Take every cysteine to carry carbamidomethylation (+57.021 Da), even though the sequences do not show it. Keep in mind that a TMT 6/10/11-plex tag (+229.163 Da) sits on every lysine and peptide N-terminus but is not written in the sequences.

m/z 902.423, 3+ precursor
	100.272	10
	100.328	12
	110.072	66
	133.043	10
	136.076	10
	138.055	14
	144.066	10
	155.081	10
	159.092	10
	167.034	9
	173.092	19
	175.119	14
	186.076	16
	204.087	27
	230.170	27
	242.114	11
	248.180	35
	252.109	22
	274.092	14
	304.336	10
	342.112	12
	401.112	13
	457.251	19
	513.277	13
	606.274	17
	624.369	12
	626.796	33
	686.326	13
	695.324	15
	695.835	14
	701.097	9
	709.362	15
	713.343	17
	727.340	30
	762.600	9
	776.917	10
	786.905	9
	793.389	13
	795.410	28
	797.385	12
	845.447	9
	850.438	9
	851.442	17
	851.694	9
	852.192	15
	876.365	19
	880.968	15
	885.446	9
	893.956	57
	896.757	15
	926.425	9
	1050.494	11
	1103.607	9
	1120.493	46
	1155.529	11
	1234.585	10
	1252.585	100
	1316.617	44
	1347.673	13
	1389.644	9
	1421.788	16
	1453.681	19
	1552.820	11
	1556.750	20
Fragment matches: 797.385 -> y4 | 926.425 -> y5 | 1155.529 -> y8 | 1252.585 -> y9 | 626.796 -> y9 2+ | 1389.644 -> y10 | 695.324 -> y10 2+ | 793.389 -> y12 2+ | 1050.494 -> y17 2+ | 606.274 -> b3 | 876.365 -> b6 | 1120.493 -> b8 | 1316.617 -> b10 | 1453.681 -> b11 | 727.340 -> b11 2+ | 1234.585 -> y9-H2O | 686.326 -> y10-H2O 2+ | 155.081 -> internal PG | 173.092 -> internal TA | 110.072 -> imm H | 133.043 -> imm C(cam) | 230.170 -> cleaved tag
Likeliest peptide: SCES[Dehydrated]NSPFPVHPGTAECCTK
Confidence in the match: doubtful, 20%
Alternatives: SCESNS[Dehydrated]PFPVHPGTAECCTK (doubtful, 20%)
Observed mass: 2704.247 Da

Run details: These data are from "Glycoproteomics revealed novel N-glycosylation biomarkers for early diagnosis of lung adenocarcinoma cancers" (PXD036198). The material is from Homo sapiens. Sample conditions: material: blood plasma; extract: HILIC-enriched N-glycopeptides, deglycosylated with PNGase F; mixed groups: stage I lung adenocarcinoma and healthy controls. Protein cleavage by trypsin. The mass spectrometer used was Q Exactive HF, with HCD as the fragmentation method.